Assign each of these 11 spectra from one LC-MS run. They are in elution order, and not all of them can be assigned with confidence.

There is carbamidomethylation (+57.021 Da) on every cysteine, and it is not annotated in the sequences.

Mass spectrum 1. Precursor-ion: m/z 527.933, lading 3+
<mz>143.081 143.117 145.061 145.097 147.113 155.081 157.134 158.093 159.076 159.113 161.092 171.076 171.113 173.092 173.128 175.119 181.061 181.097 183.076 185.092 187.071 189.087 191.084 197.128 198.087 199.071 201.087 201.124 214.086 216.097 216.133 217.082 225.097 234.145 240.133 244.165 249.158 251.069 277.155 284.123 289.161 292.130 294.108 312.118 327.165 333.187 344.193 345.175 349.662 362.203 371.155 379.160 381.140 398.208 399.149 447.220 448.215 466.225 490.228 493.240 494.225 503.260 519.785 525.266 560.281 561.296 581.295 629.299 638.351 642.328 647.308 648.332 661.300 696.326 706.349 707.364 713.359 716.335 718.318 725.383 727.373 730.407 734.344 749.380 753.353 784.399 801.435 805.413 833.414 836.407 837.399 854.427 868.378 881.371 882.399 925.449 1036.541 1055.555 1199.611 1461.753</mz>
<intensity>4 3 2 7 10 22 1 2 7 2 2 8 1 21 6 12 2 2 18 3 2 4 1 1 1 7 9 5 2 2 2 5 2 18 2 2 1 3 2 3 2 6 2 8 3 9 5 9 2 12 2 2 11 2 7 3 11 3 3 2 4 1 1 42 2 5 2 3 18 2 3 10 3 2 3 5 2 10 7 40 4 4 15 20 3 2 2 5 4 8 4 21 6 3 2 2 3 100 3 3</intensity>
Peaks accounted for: 158.093 y1-NH3+, 175.119 y1+, 216.097 y4-NH3++, 333.187 y3+, 448.215 y4+, 503.260 b5+, 560.281 b6+, 561.296 y5+, 629.299 b7-H2O+, 647.308 b7+, 648.332 y6+, 706.349 a8+, 716.335 b8-H2O+, 734.344 b8+, 749.380 y7+, 805.413 a9+, 833.414 b9+
Shortlist:
  SRTASGSSVTSLDGTR (99%)
Modified residues: none
Calculated mass: 1580.7754 Da
Bond coverage: 10 of 15
From protein: Protein NDRG1 (NDRG1, Q92597)
Position in protein: 326-341

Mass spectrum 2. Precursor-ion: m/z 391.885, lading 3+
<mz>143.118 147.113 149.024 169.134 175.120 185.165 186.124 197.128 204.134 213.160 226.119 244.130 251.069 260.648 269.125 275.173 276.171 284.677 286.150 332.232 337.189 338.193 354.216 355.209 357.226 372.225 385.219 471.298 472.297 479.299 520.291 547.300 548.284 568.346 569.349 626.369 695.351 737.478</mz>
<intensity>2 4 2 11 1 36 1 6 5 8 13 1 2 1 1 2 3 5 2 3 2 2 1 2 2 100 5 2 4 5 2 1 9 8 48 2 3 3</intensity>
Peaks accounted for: 147.113 y1+, 186.124 y2-H2O+, 204.134 y2+, 269.125 b2-NH3+, 286.150 b2+, 332.232 y3+, 357.226 a3+, 385.219 b3+, 479.299 y4+, 520.291 a4+, 548.284 b4+, 626.369 y5+, 695.351 b5+
Shortlist:
  ERVYFFKGK (90%)
Modified residues: none
Calculated mass: 1172.6342 Da
Bond coverage: 7 of 8
From protein: Vitronectin (VTN, P04004)
Position in protein: 269-277

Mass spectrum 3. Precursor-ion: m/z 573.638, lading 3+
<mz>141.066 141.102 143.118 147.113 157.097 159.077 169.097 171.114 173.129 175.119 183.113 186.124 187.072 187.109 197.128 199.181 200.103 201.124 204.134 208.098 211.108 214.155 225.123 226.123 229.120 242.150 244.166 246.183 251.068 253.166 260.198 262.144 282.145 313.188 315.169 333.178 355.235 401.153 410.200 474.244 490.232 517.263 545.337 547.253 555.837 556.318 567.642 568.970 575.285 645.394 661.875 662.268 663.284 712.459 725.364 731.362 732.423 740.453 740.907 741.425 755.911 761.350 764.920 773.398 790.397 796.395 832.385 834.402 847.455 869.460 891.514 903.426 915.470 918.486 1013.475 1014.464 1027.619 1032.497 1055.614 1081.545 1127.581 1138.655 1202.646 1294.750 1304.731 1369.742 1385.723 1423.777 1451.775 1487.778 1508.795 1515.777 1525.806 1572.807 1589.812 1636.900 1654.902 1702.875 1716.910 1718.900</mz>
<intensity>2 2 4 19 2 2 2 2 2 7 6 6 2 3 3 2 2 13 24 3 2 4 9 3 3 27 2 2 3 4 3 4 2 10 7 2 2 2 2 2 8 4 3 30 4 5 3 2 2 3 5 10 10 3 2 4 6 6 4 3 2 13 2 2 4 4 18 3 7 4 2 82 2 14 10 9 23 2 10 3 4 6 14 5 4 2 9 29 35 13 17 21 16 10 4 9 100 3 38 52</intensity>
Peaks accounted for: 147.113 y1+, 186.124 y2-H2O+, 187.109 y2-NH3+, 204.134 y2+, 253.166 b2-NH3+, 315.169 y3-H2O+, 333.178 y3+, 490.232 y9++, 517.263 y5+, 567.642 parent-H2O+++, 712.459 a6+, 725.364 y13++, 740.453 b6+, 891.514 b8-NH3+, 1027.619 a9+, 1055.614 b9+, 1138.655 b10-CH4SO+, 1202.646 b10+, 1385.723 y13-CH4SO+, 1451.775 b13-CH4SO+, 1487.778 a13+, 1508.795 b14-CH4SO+, 1515.777 b13+, 1572.807 b14+, 1718.900 parent+
Shortlist:
  LRISNRPAFM[+15.9949]PSEGK (50%)
  LRLSNRPAFM[+15.9949]PSEGK (50%)
Leucine and isoleucine cannot be told apart here.
Probable second peptide in the scan: LQAAVDGPMDK, charge 2, m/z 572.79; its peaks: 242.150 b2+, 313.188 b3+, 547.253 y5+, 761.350 y7+, 832.385 y8+, 903.426 y9+

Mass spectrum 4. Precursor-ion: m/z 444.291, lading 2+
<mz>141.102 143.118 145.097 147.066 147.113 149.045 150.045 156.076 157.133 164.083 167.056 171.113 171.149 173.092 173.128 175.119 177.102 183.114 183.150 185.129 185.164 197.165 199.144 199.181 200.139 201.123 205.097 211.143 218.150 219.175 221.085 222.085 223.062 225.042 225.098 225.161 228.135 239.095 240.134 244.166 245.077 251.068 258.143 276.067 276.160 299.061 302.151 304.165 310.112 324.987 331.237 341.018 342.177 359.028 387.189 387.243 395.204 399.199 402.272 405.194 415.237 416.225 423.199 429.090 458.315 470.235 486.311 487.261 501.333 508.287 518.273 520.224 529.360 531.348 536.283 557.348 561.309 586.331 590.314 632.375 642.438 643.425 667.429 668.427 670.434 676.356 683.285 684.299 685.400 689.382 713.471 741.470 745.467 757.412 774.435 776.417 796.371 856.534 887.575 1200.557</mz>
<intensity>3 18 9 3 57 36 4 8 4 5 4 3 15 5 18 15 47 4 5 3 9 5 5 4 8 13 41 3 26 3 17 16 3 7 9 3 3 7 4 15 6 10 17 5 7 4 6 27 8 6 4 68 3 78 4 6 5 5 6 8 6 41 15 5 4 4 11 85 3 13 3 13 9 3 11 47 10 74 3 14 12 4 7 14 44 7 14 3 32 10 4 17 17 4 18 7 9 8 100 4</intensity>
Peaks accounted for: 147.113 y1+, 200.139 y2-H2O+, 201.123 y2-NH3+, 218.150 y2+, 225.161 b2-NH3+, 331.237 y3+, 557.348 b5+, 642.438 a6+, 670.434 b6+, 713.471 a7+, 741.470 b7+, 887.575 parent+
Shortlist:
  LKAMLLAK (75%)

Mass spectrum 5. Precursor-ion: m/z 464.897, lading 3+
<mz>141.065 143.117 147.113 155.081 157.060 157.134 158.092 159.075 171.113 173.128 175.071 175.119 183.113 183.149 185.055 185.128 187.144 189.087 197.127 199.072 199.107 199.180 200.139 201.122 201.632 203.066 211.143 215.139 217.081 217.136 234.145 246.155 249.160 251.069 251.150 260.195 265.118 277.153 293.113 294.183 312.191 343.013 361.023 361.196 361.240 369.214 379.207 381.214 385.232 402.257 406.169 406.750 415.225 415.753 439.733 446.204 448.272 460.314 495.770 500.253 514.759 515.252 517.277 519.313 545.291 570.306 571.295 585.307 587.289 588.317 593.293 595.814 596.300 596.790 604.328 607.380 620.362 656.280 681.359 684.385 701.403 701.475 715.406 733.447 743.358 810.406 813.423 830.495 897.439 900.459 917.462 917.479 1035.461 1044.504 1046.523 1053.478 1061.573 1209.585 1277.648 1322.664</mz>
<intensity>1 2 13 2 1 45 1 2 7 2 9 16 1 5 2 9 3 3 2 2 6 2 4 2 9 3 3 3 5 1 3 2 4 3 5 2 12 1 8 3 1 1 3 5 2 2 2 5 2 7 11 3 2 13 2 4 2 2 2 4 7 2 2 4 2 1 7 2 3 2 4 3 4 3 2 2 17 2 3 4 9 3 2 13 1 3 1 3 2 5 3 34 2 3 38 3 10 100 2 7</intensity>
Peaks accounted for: 147.113 y1+, 175.071 a2+, 185.055 b2-H2O+, 203.066 b2+, 277.153 y2-NH3+, 294.183 y2+, 381.214 y3+, 495.770 y8++, 593.293 y5+, 595.814 y10++, 897.439 b8+, 1061.573 y9+, 1277.648 y11+
Shortlist:
  DSEAQRLPDSFK (90%)
Modified residues: none
Calculated mass: 1391.6681 Da
Bond coverage: 9 of 11
From protein: Stomatin (STOM, P27105)
Position in protein: 9-20

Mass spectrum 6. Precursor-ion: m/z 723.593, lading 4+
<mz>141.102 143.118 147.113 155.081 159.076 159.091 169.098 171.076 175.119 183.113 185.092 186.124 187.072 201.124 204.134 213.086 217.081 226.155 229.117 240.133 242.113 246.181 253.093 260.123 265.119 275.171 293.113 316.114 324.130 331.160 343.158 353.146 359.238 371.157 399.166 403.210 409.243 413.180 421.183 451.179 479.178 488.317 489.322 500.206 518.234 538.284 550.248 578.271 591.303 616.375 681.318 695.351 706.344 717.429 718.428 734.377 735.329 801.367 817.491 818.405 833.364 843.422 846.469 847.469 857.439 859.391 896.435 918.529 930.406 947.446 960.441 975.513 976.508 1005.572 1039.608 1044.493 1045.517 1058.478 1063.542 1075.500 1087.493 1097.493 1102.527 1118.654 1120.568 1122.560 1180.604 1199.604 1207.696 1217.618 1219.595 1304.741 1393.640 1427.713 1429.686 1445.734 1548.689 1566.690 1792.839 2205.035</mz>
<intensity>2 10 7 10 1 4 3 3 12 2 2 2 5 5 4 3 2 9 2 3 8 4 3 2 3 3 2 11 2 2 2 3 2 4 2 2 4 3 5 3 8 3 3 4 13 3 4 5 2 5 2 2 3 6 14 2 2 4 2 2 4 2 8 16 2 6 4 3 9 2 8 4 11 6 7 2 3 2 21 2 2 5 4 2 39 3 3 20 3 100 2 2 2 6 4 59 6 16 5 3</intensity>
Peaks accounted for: 143.118 a2+, 147.113 y1+, 159.091 imm W, 186.124 y2-H2O+, 204.134 y2+, 275.171 y3+, 578.271 y6+, 735.329 y14++, 859.391 y9+, 896.435 y17++, 960.441 y10+, 1045.517 b19++, 1097.493 y11+, 1102.527 y20++, 1548.689 y15-H2O+, 1566.690 y15+
Shortlist:
  GLPPAHDPWEPKPDWAHTGSHSSEAGK (90%)
Modified residues: none
Calculated mass: 2890.3423 Da
Bond coverage: 12 of 26
From protein: Na(+)/H(+) exchange regulatory cofactor NHE-RF2 (NHERF2, Q15599)
Position in protein: 111-137
Probable second peptide in the scan: LDPGSEETQTLVR, charge 2, m/z 722.87; its peaks: 175.119 y1+, 229.117 b2+, 488.317 y4+, 616.375 y5+, 717.429 y6+, 846.469 y7+, 975.513 y8+

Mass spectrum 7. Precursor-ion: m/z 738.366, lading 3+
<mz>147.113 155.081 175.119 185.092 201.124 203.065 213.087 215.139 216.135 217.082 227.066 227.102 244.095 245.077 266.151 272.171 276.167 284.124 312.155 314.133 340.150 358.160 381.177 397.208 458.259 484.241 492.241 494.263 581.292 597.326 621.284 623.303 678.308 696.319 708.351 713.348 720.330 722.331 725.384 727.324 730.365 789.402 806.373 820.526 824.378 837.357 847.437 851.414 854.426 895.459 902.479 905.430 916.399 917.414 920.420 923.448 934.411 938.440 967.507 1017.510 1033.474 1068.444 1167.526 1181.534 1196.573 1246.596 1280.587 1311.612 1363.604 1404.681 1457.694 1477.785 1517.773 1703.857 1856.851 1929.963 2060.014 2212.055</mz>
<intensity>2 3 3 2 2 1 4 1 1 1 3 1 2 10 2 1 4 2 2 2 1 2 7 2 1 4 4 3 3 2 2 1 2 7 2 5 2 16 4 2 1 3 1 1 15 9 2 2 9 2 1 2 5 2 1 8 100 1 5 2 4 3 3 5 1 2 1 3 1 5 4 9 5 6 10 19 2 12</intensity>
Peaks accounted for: 155.081 b2+, 175.119 y1+, 284.124 b3+, 381.177 b4+, 678.308 b7-H2O+, 696.319 b7+, 1404.681 y13+, 1517.773 y14+, 1703.857 y16+, 1929.963 y18+
Shortlist:
  GPEPESVIGYSGEDLPSAPRR (90%)
Modified residues: none
Calculated mass: 2212.0760 Da
Bond coverage: 7 of 20
From protein: Isoform 4 of Neurofascin (NFASC, O94856-4)
Position in protein: 810-830
Probable second peptide in the scan: SKELTTEIDNNIEQISSYK, charge 3, m/z 738.04; its peaks: 147.113 y1+, 216.135 b2+, 397.208 y3+, 458.259 b4+, 484.241 y4+, 597.326 y5+, 725.384 y6+, 789.402 b7+, 854.426 y7+, 902.479 b8+, 967.507 y8+, 1017.510 b9+

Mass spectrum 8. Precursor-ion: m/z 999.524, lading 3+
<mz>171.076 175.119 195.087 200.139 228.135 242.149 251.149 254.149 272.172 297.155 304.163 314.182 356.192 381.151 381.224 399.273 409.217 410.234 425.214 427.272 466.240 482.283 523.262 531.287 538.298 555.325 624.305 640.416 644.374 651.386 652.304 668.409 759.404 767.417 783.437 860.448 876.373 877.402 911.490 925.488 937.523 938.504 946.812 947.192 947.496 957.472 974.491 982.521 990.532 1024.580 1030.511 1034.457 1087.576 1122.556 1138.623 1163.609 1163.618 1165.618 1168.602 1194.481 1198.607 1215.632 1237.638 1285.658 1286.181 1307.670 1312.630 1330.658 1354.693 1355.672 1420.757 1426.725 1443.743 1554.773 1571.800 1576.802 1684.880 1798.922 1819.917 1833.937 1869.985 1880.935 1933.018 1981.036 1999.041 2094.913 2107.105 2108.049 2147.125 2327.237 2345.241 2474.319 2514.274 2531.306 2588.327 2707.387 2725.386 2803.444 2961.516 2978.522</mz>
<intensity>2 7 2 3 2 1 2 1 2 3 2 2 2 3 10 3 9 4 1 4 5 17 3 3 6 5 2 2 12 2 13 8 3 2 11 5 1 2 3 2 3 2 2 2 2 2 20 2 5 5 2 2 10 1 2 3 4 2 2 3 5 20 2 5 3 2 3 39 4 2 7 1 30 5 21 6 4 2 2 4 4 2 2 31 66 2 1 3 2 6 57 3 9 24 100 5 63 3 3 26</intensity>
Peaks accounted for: 175.119 y1+, 195.087 HG internal, 242.149 GIA internal, 251.149 LH internal, 254.149 b3-H2O+, 381.151 HGGE internal, 381.224 a4+, 409.217 b4+, 466.240 b5+, 482.283 y4+, 523.262 b6+, 624.305 a7+, 652.304 b7+, 767.417 y7+, 937.523 y9+, 957.472 b19-NH3++, 1030.511 b20++, 1163.618 y11+, 1237.638 y23++, 1285.658 y25-H2O++, 1286.181 y25-NH3++, 1307.670 y13+, 1354.693 y26-NH3++, 1420.757 y14+, 1443.743 b14-H2O+, 1576.802 b15+, 1819.917 y17+, 1833.937 b18+, 1933.018 y18+, 2147.125 y20+, 2327.237 y22-H2O+, 2345.241 y22+, 2474.319 y23+, 2514.274 y24-NH3+, 2531.306 y24+, 2588.327 y25+, 2707.387 y26-H2O+, 2725.386 y26+
Shortlist:
  ASLHGGEPTTIIRQDLGSPEGIAVDHLGR (99%)
Modified residues: none
Calculated mass: 2995.5475 Da
Bond coverage: 15 of 28
From protein: Nidogen-1 (NID1, P14543)
Position in protein: 1005-1033

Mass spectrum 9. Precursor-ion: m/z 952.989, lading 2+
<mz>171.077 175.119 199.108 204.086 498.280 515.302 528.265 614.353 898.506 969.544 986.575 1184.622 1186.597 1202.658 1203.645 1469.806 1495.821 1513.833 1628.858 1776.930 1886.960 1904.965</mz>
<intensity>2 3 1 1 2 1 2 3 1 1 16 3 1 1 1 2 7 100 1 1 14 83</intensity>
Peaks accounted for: 175.119 y1+, 199.108 PT internal, 498.280 y4-NH3+, 515.302 y4+, 528.265 PTITD internal, 898.506 y8-NH3+, 969.544 y9-NH3+, 986.575 y9+, 1202.658 y11+, 1495.821 y14-H2O+, 1513.833 y14+, 1628.858 y15+, 1904.965 parent+
Shortlist:
  EFDPTITDASLSLPSRR (90%)
Modified residues: none
Calculated mass: 1903.9640 Da
Bond coverage: 6 of 16
From protein: Caldesmon (CALD1, Q05682)
Position in protein: 120-136

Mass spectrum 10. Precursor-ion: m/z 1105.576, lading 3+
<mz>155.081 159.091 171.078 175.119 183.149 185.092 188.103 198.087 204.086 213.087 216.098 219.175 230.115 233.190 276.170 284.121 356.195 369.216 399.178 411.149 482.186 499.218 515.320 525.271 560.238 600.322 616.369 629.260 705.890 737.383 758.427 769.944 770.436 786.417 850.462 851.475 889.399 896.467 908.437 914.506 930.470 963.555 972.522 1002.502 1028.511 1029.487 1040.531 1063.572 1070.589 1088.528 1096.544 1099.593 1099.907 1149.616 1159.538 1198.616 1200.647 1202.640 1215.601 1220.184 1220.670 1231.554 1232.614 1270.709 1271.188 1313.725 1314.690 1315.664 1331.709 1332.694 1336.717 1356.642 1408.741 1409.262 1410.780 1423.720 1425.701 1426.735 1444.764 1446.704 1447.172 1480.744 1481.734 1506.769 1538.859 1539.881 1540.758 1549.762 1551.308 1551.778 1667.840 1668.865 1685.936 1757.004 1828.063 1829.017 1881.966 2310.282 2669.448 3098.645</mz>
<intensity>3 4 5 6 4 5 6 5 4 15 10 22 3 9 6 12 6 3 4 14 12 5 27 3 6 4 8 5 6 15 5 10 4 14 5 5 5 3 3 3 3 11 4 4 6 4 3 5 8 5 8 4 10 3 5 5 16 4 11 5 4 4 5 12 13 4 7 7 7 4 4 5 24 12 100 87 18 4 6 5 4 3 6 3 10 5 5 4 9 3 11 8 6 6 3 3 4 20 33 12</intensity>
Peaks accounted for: 185.092 SP internal, 188.103 a2+, 198.087 b2-H2O+, 213.087 PD internal, 216.098 b2+, 276.170 FK internal, 284.121 PDA internal, 369.216 PSAL internal, 411.149 b4-NH3+, 482.186 b5-NH3+, 499.218 b5+, 515.320 y5+, 560.238 PDAFE internal, 616.369 y6+, 629.260 b6-NH3+, 705.890 y14++, 769.944 y15++, 914.506 y18++, 1070.589 y21++, 1099.593 parent-H2O+++, 1099.907 parent-NH3+++, 1200.647 y12+, 1220.184 y24++, 1270.709 y25++, 1313.725 y13+, 1408.741 y27++, 1410.780 y14+, 1538.859 y15+, 1540.758 b15-H2O+, 1685.936 y16+, 1757.004 y17+, 2310.282 y23+, 2669.448 y26+
Shortlist:
  QSPDAFETEVAAQLAAFKPIGGEIEVTPSALK (99%)
Modified residues: none
Calculated mass: 3313.7082 Da
Bond coverage: 16 of 31
From protein: Partitioning defective 3 homolog B (PARD3B, Q8TEW8)
Position in protein: 99-130

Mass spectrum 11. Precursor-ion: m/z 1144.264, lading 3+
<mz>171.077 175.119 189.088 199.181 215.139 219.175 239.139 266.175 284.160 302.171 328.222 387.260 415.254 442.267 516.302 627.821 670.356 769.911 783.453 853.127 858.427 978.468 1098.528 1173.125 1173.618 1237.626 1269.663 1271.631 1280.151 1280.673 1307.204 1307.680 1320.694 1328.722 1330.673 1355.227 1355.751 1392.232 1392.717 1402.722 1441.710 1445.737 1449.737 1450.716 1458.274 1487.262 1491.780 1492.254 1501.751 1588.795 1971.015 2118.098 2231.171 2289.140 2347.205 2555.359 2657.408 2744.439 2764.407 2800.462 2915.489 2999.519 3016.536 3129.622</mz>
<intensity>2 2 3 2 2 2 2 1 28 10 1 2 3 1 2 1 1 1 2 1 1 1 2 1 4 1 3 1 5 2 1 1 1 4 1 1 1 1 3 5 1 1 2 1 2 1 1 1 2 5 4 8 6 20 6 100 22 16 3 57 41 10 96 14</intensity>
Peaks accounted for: 171.077 b2-H2O+, 175.119 y1+, 189.088 b2+, 215.139 TL internal, 284.160 b3-H2O+, 302.171 b3+, 328.222 TLI internal, 387.260 a4+, 415.254 b4+, 516.302 b5+, 627.821 y12++, 783.453 y7+, 858.427 b9-H2O+, 1173.125 y22++, 1237.626 y12-NH3+, 1269.663 y24-NH3++, 1328.722 y25++, 1392.232 y27-NH3++, 1449.737 y28-NH3++, 1458.274 y28++, 1971.015 y19+, 2118.098 y20+, 2231.171 y21+, 2347.205 b23-H2O+, 2555.359 y24+, 2800.462 y27+, 2915.489 y28+, 2999.519 y29-NH3+, 3016.536 y29+, 3129.622 y30+
Shortlist:
  STLITDGSTPINLFNTAFGLLGMGPEGQPLGRR (90%)
Modified residues: none
Calculated mass: 3429.7715 Da
Bond coverage: 14 of 32
From protein: Major vault protein (MVP, Q14764)
Position in protein: 829-861

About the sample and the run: The sample was taken from Homo sapiens. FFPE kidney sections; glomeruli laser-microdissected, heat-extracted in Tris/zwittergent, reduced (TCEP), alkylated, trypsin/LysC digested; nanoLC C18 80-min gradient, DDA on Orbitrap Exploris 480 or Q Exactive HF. The sample: material: laser-microdissected glomeruli (FFPE kidney biopsy); clinical group: C3 glomerulonephritis. The proteins had been digested by trypsin.